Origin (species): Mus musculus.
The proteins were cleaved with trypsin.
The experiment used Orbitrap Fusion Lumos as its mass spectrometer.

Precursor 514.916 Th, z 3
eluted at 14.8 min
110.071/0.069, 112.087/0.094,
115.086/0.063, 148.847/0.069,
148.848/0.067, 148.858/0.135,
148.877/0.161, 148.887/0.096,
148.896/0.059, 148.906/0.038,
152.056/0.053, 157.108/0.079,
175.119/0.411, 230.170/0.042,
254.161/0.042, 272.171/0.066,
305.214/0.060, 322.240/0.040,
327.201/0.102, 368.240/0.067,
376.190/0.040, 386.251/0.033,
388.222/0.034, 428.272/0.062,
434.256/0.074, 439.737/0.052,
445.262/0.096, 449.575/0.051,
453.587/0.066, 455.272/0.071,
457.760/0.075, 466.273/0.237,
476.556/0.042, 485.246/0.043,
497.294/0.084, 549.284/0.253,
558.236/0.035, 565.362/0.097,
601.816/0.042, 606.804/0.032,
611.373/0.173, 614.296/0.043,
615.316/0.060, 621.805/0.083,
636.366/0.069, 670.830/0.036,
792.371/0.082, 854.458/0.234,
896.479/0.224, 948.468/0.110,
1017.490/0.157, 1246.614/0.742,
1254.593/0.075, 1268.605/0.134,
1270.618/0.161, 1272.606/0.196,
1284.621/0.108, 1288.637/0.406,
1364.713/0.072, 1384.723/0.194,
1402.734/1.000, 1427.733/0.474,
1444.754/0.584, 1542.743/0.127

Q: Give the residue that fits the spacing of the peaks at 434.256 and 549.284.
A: That is a gap of 115.028, so it matches aspartate (D) (residue mass 115.027).

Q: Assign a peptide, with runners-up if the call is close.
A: [TMTpro]-EDQDRS[Phospho]PRR
Confidence in the match: 99%

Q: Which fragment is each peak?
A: {"112.09": "Imm-R-17", "157.11": "y1-18", "175.12": "y1", "305.21": "tag ion", "327.20": "y5-98^2", "376.19": "y5^2", "428.27": "y3", "434.26": "b1", "497.29": "y4-98", "549.28": "b2", "558.24": "b6^2", "792.37": "b4", "896.48": "y7-98", "948.47": "b5", "1017.49": "b6-98"}

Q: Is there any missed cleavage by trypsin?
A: The enzyme failed to cut after R5 and R8, giving a count of 2.

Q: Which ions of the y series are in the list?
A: y1, y3 and y5.

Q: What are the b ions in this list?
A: b1, b2, b4, b5 and b6.

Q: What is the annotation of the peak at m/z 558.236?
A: Peak at m/z 558.236, assigned b6^2: the first 6 residues (EDQDRS), charge 2+.